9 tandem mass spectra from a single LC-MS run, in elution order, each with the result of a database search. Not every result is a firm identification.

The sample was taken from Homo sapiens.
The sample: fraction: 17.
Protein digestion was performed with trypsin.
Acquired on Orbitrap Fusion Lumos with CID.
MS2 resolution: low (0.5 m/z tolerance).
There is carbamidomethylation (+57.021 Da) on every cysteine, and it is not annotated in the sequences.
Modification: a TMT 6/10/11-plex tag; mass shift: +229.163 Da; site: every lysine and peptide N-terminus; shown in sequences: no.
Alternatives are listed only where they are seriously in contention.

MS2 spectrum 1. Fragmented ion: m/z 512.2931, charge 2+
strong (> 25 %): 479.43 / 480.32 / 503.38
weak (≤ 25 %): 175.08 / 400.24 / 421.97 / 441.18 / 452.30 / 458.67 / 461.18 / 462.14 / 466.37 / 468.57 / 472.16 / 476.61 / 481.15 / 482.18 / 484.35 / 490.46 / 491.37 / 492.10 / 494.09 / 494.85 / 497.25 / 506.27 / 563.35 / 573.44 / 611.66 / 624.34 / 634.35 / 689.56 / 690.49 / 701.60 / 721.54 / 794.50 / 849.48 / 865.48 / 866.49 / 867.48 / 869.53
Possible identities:
#1 GLYTGQR, 55%
Fragment assignments: y_1 at 175.08, b_2 at 400.24, y_4 at 461.18, parent-H2O²⁺ at 503.38, b_3 at 563.35, y_5 at 624.34, b_5 at 721.54, b_6 at 849.48

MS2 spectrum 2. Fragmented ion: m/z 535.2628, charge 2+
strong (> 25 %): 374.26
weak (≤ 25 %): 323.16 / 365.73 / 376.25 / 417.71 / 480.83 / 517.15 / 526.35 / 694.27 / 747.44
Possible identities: no peptide assigned

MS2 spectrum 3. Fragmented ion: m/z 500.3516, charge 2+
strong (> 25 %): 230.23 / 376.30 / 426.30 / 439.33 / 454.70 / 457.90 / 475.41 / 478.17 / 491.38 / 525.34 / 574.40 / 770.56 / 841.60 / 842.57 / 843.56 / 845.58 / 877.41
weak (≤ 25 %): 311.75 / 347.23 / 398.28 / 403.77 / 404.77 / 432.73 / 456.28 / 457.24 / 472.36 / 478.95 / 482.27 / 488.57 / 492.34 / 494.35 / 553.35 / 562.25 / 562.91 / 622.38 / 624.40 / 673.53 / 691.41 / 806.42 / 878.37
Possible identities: none found

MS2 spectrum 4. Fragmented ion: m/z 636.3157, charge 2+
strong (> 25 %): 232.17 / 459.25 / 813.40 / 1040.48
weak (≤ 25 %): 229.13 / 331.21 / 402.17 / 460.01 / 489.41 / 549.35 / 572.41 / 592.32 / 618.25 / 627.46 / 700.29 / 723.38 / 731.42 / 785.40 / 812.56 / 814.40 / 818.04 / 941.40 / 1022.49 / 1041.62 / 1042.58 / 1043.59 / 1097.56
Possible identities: unknown

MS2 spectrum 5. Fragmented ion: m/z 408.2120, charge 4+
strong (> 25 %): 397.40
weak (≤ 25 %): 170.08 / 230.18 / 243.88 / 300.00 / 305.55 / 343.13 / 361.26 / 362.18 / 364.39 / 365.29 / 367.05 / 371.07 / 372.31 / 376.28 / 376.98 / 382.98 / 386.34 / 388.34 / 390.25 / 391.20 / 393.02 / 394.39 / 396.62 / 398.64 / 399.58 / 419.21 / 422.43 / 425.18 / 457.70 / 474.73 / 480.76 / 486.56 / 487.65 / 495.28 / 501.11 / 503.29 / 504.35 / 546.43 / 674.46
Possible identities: unidentified

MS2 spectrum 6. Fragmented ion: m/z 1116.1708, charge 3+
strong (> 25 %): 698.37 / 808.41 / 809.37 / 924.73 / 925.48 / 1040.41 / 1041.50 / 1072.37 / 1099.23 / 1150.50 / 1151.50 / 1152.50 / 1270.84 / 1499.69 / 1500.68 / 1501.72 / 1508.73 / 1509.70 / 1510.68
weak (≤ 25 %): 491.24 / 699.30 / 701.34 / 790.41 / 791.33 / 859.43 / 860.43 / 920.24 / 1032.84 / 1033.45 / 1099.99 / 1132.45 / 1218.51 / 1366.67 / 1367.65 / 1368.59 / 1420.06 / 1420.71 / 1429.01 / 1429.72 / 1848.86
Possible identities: no peptide assigned

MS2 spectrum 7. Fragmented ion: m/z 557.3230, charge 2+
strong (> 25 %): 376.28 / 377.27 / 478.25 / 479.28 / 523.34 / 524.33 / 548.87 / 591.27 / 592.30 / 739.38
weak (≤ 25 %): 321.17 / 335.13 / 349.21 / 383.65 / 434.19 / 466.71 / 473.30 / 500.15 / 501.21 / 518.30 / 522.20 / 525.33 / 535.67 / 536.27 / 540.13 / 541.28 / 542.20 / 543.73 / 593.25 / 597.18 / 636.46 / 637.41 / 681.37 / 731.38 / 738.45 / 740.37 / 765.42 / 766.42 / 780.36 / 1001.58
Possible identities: not identified

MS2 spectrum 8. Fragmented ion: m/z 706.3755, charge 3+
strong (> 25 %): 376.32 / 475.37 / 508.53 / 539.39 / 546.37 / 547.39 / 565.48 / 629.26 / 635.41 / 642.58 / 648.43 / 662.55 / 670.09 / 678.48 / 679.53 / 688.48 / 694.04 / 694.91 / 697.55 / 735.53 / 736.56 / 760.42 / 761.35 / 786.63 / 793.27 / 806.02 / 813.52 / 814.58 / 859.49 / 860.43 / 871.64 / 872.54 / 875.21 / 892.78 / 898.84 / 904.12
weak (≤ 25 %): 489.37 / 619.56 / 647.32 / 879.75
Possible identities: not identified

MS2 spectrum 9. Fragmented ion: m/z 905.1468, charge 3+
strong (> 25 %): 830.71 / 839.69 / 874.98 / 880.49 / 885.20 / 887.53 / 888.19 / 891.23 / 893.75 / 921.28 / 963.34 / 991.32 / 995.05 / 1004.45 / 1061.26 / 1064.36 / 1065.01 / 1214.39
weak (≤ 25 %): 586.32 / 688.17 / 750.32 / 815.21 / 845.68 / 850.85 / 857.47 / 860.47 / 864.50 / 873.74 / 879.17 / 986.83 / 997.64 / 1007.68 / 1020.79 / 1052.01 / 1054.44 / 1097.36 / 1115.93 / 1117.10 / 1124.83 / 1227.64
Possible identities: no peptide assigned